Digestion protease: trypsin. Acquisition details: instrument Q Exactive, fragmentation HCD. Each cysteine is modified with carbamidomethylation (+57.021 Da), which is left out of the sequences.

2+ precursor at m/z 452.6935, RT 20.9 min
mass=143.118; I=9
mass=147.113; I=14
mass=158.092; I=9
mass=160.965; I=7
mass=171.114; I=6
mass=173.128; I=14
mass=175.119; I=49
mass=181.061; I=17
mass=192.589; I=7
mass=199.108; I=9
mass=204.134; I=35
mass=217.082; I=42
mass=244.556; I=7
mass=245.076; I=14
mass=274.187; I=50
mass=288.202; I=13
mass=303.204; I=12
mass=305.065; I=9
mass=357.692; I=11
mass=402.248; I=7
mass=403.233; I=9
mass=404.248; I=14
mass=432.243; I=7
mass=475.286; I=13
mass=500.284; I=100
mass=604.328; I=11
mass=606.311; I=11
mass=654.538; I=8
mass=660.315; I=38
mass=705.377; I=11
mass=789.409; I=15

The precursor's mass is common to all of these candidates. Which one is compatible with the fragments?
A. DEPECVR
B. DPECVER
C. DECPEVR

Result: C, DECPEVR. The number of matched b and y ions is 4 for A, 2 for B and 6 for C.

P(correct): 99%
What each peak is:
* 158.092 = y(1)-NH3
* 175.119 = y(1)
* 217.082 = a(2)
* 245.076 = b(2)
* 274.187 = y(2)
* 403.233 = y(3)
* 500.284 = y(4)
* 660.315 = y(5)
Further peaks fit a co-eluting peptide: LGQEATVGK/2 at m/z 451.75, with y(1) 147.113, b(2) 171.114, y(2) 204.134, y(3) 303.204, y(4) 404.248, y(5) 475.286, y(6) 604.328, y(8) 789.409